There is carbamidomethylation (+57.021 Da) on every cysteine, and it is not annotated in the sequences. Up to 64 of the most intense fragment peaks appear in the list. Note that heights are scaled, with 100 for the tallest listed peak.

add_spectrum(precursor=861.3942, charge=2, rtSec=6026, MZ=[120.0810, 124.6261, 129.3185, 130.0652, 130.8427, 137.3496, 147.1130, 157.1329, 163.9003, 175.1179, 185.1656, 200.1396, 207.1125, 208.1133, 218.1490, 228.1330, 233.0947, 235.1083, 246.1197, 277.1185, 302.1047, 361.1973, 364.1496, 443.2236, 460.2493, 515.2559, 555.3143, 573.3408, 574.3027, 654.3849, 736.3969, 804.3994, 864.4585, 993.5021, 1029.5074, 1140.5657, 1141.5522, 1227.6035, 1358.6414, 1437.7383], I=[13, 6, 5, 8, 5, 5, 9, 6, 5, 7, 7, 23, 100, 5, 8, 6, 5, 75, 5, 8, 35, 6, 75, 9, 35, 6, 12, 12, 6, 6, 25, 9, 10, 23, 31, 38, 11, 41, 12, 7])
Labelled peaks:
mz,ion
147.1130,y1
218.1490,y2
460.2493,y4
573.3408,y5
736.3969,y6
864.4585,y7
993.5021,y8
1140.5657,y9
1227.6035,y10
1358.6414,y11
235.1083,b2
364.1496,b3
200.1396,y2-H2O
443.2236,y4-NH3
207.1125,a2
228.1330,int LN
277.1185,int FE
120.0810,immonium F
208.1133,a2 13C
Peptide: SFEMSFEQYLNQAK 99%
Modifications: none | Elemental formula: C77H112N18O25S | Precursor mass error: -1.6 ppm | Taxon: Liquorilactobacillus hordei | Precursor neutral mass: 1720.774 Da

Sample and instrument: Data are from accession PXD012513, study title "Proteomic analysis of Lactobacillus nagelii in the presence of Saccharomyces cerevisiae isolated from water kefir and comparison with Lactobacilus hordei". The proteins underwent trypsin digestion. Acquisition: HCD on Q Exactive HF.